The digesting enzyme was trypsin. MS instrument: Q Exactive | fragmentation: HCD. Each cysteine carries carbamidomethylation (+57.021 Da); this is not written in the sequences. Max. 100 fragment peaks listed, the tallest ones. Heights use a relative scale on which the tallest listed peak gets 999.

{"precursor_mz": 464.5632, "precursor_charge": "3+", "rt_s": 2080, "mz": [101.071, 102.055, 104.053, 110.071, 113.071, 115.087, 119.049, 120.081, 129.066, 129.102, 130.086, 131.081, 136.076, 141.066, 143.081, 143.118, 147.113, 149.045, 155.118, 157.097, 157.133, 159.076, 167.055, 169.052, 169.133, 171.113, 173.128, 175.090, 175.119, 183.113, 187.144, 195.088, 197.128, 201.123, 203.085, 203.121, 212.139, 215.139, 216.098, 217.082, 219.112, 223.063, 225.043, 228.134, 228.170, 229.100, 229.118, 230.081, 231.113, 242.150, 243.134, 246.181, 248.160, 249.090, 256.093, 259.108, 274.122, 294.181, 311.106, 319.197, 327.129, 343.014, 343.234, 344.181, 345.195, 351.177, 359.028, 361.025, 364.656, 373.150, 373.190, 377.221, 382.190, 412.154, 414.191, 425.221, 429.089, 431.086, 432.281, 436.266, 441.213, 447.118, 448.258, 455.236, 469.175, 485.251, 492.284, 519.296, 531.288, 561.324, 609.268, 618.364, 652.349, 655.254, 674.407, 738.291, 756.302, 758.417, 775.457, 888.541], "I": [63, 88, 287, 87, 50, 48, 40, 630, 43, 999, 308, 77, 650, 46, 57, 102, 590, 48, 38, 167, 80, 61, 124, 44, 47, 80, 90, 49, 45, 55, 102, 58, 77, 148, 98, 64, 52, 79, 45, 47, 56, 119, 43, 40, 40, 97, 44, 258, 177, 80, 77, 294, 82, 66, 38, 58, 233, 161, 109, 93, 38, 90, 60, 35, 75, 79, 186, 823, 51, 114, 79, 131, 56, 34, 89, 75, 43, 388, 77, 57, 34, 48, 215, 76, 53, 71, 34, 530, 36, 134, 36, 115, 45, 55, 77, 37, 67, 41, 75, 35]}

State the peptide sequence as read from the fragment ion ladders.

Precursor neutral mass is 1390.668 Da (m/z 464.5632, charge state 3+).

Start at 19.018 (water plus a proton) and follow the y series from the C-terminus:
y1 147.113: +128.095 = K
y2 246.181: +99.068 = V
y3 377.221: +131.040 = M
y4 448.258: +71.037 = A
y5 519.296: +71.038 = A
y6 618.364: +99.068 = V
Intact peptide (MH+) less the final y ion: 773.31 = a stretch that the mass alone does not identify

b ladder from the N-terminus, baseline proton = 1.007:
b2 311.106: +310.099 = possibly M(+15.99) + Y
b3 412.154: +101.048 = T
b4 469.175: +57.021 = G

Across the two ladders, b 469.175 to the complement of y 618.364: 305.14 = a stretch that the mass alone does not identify

That gives (310.099 Da)TG(305.14 Da)VAAMVK; these steps do not settle the rest.

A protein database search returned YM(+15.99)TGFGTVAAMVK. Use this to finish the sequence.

310.099 Da is YM(+15.99), whose residues add up to 310.099.
305.14 Da is FGT, whose residues add up to 305.138.
Peptide mass: 1390.662 Da (calculated).

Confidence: secure, 99%
Fragment assignments:
- 129.102: y(1)-H2O
- 136.076: Imm-Y
- 120.081: Imm-F
- 147.113: y(1)
- 519.296: y(5)
- 130.086: y(1)-NH3
- 246.181: y(2)
- 104.053: Imm-M
- 274.122: internal AAM
- 448.258: y(4)
- 377.221: y(3)
- 618.364: y(6)
- 311.106: b(2)
- 242.150: internal VAA
- 373.190: internal VAAM
- 756.302: b(7)-H2O
- 655.254: b(6)-H2O
- 469.175: b(4)
- 758.417: y(8)-H2O
- 228.170: y(2)-H2O
- 609.268: b(6)-CH4SO
- 412.154: b(3)